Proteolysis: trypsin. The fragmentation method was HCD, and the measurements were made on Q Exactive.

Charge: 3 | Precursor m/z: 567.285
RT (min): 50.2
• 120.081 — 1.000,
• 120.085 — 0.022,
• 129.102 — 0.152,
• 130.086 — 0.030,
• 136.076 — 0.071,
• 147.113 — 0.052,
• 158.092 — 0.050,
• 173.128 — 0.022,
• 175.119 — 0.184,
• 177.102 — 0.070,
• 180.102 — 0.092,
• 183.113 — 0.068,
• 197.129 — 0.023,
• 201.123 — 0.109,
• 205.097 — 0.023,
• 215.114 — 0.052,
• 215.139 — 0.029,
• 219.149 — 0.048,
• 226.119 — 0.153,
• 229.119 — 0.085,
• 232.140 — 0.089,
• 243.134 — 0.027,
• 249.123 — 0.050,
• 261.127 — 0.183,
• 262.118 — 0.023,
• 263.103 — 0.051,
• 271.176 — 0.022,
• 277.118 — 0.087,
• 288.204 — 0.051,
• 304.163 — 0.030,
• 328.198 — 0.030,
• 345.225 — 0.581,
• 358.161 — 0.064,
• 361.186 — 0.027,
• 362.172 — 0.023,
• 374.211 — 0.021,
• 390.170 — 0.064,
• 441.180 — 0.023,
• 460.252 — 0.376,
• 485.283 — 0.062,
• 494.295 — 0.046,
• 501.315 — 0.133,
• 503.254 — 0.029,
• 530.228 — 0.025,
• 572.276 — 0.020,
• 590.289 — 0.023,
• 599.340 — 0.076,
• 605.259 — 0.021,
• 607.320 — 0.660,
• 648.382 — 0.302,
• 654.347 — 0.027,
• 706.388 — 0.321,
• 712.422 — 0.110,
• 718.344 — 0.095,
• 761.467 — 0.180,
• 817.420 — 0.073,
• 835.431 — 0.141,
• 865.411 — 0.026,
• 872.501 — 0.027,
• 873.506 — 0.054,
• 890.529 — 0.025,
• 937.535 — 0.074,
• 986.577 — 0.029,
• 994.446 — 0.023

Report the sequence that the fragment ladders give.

A neutral mass of 1698.833 Da follows from the precursor at m/z 567.285 with charge 3+.

Series: y; read from: C-terminus; start: water plus a proton (19.018):
y1 175.119: +156.101 = R
y2 232.140: +57.021 = G
y3 345.225: +113.085 = L/I
y4 460.252: +115.027 = D
y5 607.320: +147.068 = F
y6 706.388: +99.068 = V
y7 835.431: +129.043 = E
The whole peptide (MH+) lies 864.41 above the last y ion, matching an unread stretch

Series: b; read from: N-terminus; start: a proton (1.007):
b2 261.127: +260.120 = maybe L/I + M(+15.99), or P + Y; order not shown
b3 374.211: +113.084 = L/I
b4 503.254: +129.043 = E
b5 590.289: +87.035 = S
b? 718.344: +128.055 = maybe Q, or A + G; order not shown
b? 865.411: +147.067 = F
b? 994.446: +129.035 = E

The steps fix (260.120 Da)LES(128.055 Da)FEVFDLGR, where a mass stands for residues that they leave open. Any L could be I.

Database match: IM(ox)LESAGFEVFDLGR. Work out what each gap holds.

IM(ox) accounts for the 260.120 gap (calc. 260.119).
AG accounts for the 128.055 gap (calc. 128.059).
The peptide's calculated mass is 1698.829 Da.

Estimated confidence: 99%
Labelled peaks: 120.081 Imm-F | 158.092 y1-NH3+ | 175.119 y1+ | 177.102 internal GF-CO | 197.129 b2-CH4SO+ | 201.123 internal EV-CO | 205.097 internal GF | 215.114 y2-NH3+ | 215.139 internal LE-CO | 229.119 internal EV | 232.140 y2+ | 243.134 internal LE | 249.123 internal FE-CO | 261.127 b2+ | 263.103 internal FD | 277.118 internal FE | 304.163 y5++ | 328.198 y3-NH3+ | 345.225 y3+ | 362.172 internal VFD | 374.211 b3+ | 390.170 internal M(ox)LE | 460.252 y4+ | 503.254 b4+ | 572.276 b5-H2O+ | 590.289 b5+ | 607.320 y5+ | 654.347 b7-CH4SO+ | 706.388 y6+ | 718.344 b7+ | 817.420 y7-H2O+ | 835.431 y7+ | 865.411 b8+ | 994.446 b9+